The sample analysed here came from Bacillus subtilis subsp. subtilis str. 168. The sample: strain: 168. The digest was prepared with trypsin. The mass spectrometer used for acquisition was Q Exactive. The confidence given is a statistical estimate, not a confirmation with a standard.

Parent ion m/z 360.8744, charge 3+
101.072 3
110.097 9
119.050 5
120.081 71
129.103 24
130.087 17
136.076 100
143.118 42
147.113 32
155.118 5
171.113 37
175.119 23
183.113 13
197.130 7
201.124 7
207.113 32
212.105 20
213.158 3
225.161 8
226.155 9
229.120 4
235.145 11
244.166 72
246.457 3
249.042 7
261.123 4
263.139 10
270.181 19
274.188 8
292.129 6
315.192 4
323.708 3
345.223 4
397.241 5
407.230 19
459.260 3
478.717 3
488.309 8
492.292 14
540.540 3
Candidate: AVVYQIYPK [almost certain, 98%]
Mods: none; Share of listed intensity explained: 60%; Bonds covered: 5 of 8; Species: Bacillus subtilis; Measured neutral mass: 1079.601 Da
Labelled peaks: imm Y = 136.076 | y2 = 244.166 | a2 = 143.118 | b2 = 171.113 | y1 = 147.113 | y1-H2O = 129.103 | b3 = 270.181 | y3 = 407.230 | y1-NH3 = 130.087 | int VY-CO = 235.145 | int VY = 263.139 | y2-H2O = 226.155 | int YQ = 292.129 | int YP = 261.123 | imm Q = 101.072